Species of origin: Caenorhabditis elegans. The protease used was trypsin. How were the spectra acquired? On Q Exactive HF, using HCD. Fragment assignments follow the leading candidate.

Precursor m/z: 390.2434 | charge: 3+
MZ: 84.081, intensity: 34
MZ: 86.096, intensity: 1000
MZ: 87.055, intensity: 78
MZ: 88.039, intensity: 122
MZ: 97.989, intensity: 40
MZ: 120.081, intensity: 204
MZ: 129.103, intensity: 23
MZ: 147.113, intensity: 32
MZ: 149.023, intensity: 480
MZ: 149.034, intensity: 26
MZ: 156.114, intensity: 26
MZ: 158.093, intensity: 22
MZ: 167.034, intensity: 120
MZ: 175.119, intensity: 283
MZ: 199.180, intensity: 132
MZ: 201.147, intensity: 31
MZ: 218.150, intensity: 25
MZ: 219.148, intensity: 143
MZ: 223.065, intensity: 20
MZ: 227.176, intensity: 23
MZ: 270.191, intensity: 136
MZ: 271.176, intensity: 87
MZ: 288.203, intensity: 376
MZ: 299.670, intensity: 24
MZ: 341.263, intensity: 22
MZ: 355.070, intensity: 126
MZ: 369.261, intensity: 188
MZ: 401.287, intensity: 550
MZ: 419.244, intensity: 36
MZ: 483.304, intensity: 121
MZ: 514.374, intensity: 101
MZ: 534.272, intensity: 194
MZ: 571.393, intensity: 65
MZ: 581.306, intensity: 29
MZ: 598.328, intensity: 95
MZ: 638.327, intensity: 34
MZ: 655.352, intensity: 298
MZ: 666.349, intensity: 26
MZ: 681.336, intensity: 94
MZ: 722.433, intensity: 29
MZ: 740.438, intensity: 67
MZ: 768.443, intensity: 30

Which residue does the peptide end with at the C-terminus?
R (arginine).

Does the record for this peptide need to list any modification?
None.

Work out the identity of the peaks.
mz,ion
86.10,immonium L/I
87.06,immonium N
88.04,immonium D
158.09,y1-NH3
175.12,y1
199.18,LI-CO internal
201.15,y3 2+
227.18,LI internal
270.19,b2
271.18,y2-NH3
288.20,y2
299.67,b5 2+
341.26,a3
369.26,b3
401.29,y3
483.30,b4
514.37,y4
571.39,y5
581.31,b5-NH3
598.33,b5
638.33,b6-NH3
655.35,b6
740.44,a7
768.44,b7

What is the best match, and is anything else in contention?
RLVNDGLIIR (firm, 99%)